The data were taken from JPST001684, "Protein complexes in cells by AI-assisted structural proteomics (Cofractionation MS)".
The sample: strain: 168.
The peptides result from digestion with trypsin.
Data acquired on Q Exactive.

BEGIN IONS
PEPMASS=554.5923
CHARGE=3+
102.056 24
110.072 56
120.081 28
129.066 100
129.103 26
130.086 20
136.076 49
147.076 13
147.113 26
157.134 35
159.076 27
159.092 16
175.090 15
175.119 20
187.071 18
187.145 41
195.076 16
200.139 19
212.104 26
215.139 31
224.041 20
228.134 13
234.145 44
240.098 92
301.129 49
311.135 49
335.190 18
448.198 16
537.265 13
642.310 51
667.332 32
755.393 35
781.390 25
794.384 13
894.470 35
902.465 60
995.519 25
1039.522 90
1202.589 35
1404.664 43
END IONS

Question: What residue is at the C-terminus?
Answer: That is lysine (K).

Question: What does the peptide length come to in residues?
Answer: A total of 14 residues.

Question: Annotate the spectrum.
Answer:
| m/z | ion |
|---|---|
| 240.098 | b2-H2O |
| 1039.522 | y9 |
| 902.465 | y8 |
| 110.072 | Imm-H |
| 642.310 | y6 |
| 136.076 | Imm-Y |
| 311.135 | b3-H2O |
| 301.129 | int(YH) |
| 234.145 | y2 |
| 1404.664 | y12 |
| 1202.589 | y10 |
| 755.393 | y7 |
| 120.081 | Imm-F |
| 129.103 | y1-H2O |
| 147.113 | y1 |
| 102.056 | a1 |
| 130.086 | y1-NH3 |
| 335.190 | y3 |
| 448.198 | int(YHF) |
| 537.265 | y5-H2O |

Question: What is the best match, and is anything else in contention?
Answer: EQAMYHFLSGYTSK, 0.99

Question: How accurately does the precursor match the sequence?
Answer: That is an error of -0.3 ppm, since the calculated m/z is 554.5925.